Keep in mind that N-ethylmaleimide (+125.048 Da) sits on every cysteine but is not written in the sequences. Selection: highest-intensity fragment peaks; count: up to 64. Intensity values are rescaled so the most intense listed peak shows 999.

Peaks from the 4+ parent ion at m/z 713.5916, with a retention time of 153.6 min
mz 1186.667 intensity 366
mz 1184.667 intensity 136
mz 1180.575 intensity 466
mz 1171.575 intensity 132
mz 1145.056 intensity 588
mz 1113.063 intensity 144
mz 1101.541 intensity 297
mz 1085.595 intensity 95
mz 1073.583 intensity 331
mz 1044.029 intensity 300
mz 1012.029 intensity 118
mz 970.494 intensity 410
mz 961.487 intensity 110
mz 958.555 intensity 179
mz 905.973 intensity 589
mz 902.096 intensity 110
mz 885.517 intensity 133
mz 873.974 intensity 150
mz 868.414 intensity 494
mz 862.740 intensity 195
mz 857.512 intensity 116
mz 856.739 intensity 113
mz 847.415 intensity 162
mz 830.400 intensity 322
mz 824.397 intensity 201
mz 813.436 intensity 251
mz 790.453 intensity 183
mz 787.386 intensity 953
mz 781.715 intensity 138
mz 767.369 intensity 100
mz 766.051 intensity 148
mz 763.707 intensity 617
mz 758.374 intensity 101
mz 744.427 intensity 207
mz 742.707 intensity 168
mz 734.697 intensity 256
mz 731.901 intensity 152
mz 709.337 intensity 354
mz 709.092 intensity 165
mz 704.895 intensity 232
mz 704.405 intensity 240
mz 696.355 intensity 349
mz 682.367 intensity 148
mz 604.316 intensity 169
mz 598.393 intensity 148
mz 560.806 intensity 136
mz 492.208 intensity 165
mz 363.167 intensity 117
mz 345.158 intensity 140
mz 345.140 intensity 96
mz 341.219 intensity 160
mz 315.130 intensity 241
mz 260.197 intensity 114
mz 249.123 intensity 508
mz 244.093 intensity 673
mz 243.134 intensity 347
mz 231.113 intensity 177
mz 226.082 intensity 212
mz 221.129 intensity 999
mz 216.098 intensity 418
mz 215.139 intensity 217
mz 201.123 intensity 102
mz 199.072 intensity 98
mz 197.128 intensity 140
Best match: FTNEASDFEGQYVKDSDKQIM(+15.99)AALK [very high]
Modifications: oxidation on M21 | Bond coverage: 15 of 24 | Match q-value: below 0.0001 | Measured neutral mass: 2850.337 Da | Residues whose order the peaks leave open: G10-Q11, K14-D15, S16-K18, Q19-A23, L24-K25
Annotation: 216.098 [internal TN], 221.129 [a2], 226.082 [internal NE-H2O], 231.113 [b2-H2O], 244.093 [internal NE], 249.123 [b2], 260.197 [y2], 315.130 [internal NEA], 345.140 [internal TNE], 345.158 [b3-H2O], 363.167 [b3], 492.208 [b4], 560.806 [y10^2], 598.393 [y6-CH4SO], 604.316 [y16^3], 682.367 [y12^2], 696.355 [y18^3], 709.092 [prec-H2O^4], 709.337 [prec-NH3^4], 731.901 [y13^2], 734.697 [y19^3], 763.707 [y20^3], 787.386 [y21^3], 790.453 [y7], 813.436 [y14^2], 830.400 [y22^3], 868.414 [y23^3], 873.974 [y16-CH4SO^2], 902.096 [y24^3], 905.973 [y16^2], 961.487 [y17-H2O^2], 970.494 [y17^2], 1012.029 [y18-CH4SO^2], 1044.029 [y18^2], 1101.541 [y19^2], 1113.063 [y20-CH4SO^2], 1145.056 [y20^2], 1171.575 [y21-H2O^2], 1180.575 [y21^2]

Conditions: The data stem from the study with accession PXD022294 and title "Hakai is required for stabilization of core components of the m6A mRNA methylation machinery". The sample material stems from Drosophila melanogaster. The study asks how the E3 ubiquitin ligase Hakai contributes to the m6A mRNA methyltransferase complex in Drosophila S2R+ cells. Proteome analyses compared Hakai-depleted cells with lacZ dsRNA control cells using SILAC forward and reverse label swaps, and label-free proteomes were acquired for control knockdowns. The sample: strain: S2R+; material: cells; genotype: control knockdown (lacZ dsRNA). The sample was digested using trypsin. Instrument and fragmentation method: Q Exactive Plus, HCD.